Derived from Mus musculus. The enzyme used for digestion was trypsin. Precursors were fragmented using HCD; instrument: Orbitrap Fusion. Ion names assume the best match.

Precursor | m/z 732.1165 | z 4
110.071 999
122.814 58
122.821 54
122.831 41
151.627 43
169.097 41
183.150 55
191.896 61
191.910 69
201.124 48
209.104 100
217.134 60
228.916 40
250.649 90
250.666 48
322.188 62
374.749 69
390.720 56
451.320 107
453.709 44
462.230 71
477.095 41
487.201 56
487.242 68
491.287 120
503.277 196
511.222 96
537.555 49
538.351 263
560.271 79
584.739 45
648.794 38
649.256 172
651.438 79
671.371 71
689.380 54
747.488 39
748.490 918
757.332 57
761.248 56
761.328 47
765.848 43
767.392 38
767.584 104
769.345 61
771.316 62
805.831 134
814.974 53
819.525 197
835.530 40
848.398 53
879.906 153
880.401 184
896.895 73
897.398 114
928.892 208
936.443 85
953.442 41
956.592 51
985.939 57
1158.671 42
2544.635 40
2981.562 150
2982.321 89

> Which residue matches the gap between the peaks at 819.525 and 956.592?
A difference of 137.067 is observed; it matches histidine (H), residue mass 137.059.

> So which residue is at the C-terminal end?
K, that is, lysine.

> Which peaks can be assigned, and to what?
110.07  immonium H
169.10  internal PA
201.12  internal SI
209.10  internal AH
322.19  internal LHA
374.75  y4²⁺
451.32  y1
453.71  b5²⁺
462.23  b6-H3PO4²⁺
503.28  b2-H3PO4
511.22  b6²⁺
538.35  y2
560.27  internal PFSID
584.74  b7²⁺
648.79  b9-H3PO4²⁺
649.26  b8²⁺
651.44  y3
671.37  b4-H3PO4
748.49  y4
765.85  b11-H3PO4²⁺
769.35  b4
771.32  b10²⁺
805.83  b11-H2O²⁺
814.97  y12²⁺
819.53  y5
879.91  b13-H3PO4²⁺
880.40  b13-H3PO4²⁺ iso1
928.89  b13²⁺
936.44  b14-H3PO4²⁺
956.59  y6

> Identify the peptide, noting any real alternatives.
[TMTpro]-ES[Phospho]PAHDM[Oxidation]EPFSIDLHAPLSK[TMTpro]
Conf.: 99%